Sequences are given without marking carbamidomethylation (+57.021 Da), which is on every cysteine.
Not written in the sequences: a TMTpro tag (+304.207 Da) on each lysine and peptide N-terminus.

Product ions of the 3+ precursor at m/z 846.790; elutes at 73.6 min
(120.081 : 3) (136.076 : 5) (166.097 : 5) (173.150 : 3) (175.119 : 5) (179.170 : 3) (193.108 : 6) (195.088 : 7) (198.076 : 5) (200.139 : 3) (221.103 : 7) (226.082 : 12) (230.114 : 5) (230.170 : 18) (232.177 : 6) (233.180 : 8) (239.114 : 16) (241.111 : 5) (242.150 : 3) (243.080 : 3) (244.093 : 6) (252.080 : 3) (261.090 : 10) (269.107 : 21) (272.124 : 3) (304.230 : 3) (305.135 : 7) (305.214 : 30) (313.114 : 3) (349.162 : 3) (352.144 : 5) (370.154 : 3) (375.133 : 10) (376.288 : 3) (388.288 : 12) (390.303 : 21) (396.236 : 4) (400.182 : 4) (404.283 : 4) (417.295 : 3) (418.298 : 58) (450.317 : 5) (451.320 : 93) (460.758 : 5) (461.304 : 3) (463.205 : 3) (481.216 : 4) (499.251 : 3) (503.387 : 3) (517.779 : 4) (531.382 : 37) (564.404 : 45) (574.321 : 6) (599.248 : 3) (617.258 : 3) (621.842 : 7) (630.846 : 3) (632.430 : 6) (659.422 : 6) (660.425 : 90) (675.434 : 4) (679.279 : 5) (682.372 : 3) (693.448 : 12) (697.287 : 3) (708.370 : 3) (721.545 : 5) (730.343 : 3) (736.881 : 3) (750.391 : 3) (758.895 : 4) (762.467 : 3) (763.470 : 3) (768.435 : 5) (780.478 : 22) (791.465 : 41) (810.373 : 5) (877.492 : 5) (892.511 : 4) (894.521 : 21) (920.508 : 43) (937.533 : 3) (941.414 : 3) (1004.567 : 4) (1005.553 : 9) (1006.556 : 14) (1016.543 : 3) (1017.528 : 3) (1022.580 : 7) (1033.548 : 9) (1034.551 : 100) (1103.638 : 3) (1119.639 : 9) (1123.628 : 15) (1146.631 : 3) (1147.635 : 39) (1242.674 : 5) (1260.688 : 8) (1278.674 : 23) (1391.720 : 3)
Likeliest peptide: LLEMENIMHTQNSEIK (99%)
Mods: only the fixed ones; Theoretical neutral mass: 2537.3479 Da; Intensity explained: 80%
Marked peaks: {"b(6)": 1034.551, "y(1)": 451.320, "b(3)": 660.425, "b(1)": 418.298, "y(2)": 564.404, "b(5)": 920.508, "b(4)": 791.465, "b(7)": 1147.635, "b(2)": 531.382, "cleaved tag": 305.214, "b(8)": 1278.674, "y(4)": 780.478, "y(5)": 894.521, "a(1)": 390.303, "int. MH": 269.107, "int. HT": 239.114, "y(7)": 1123.628, "a(6)": 1006.556, "int. EN-H2O": 226.082, "y(3)": 693.448, "int. MEN": 375.133, "int. EM": 261.090, "a(7)": 1119.639, "y(6)-NH3": 1005.553, "y(8)": 1260.688, "int. HT-H2O": 221.103, "y(8)-H2O++": 621.842, "y(6)": 1022.580, "int. EN": 244.093, "a(3)": 632.430, "int. TQ": 230.114, "int. MHT-H2O": 352.144, "y(8)-H2O": 1242.674, "int. MH-CO": 241.111, "y(5)-NH3": 877.492, "y(3)-H2O": 675.434, "a(5)": 892.511, "int. HTQN": 481.216, "b(10)++": 758.895, "y(6)-H2O": 1004.567, "a(4)": 763.470, "int. MHT": 370.154, "y(9)": 1391.720, "a(2)": 503.387, "b(6)-H2O": 1016.543, "b(6)-NH3": 1017.528, "y(4)-H2O": 762.467, "b(9)++": 708.370, "y(8)++": 630.846, "int. EM-H2O": 243.080}

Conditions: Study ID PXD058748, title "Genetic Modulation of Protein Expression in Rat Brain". Species of origin: Rattus norvegicus. Protein cleavage by trypsin. Fragment spectra were generated by HCD and measured on Orbitrap Fusion.